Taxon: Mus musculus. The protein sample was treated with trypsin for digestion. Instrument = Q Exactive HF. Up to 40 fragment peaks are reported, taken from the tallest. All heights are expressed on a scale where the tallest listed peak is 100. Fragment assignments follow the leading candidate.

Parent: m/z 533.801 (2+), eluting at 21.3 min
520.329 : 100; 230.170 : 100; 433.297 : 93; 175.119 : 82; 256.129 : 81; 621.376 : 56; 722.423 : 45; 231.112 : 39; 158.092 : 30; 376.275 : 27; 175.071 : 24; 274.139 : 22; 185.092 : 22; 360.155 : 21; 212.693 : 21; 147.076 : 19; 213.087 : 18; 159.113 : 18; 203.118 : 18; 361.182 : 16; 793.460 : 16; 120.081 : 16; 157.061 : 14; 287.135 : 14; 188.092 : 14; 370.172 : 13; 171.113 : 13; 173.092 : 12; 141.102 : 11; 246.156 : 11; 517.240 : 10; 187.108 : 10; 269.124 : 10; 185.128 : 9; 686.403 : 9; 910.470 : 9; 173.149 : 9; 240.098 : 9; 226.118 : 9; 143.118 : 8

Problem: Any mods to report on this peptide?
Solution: Yes; a TMT 6/10/11-plex tag on K9.

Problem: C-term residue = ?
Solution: Lysine, K.

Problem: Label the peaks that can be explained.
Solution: 376.28 y1 +K(+229.16) | 433.30 y2 +G | 520.33 y3 +S | 621.38 y4 +T | 722.42 y5 +T | 793.46 y6 +A | 175.07 b2 +SS | 274.14 b3 +V | 157.06 b2-H2O | 256.13 b3-H2O | 147.08 a2 | 143.12 internal VA-CO | 159.11 internal SV-CO | 171.11 internal VA | 173.09 internal AT | 187.11 internal SV | 230.17 whole tag

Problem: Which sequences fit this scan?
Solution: SSVATTSGK(+229.16) (confident, 99%)

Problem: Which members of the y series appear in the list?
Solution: y1, y2, y3, y4, y5 and y6.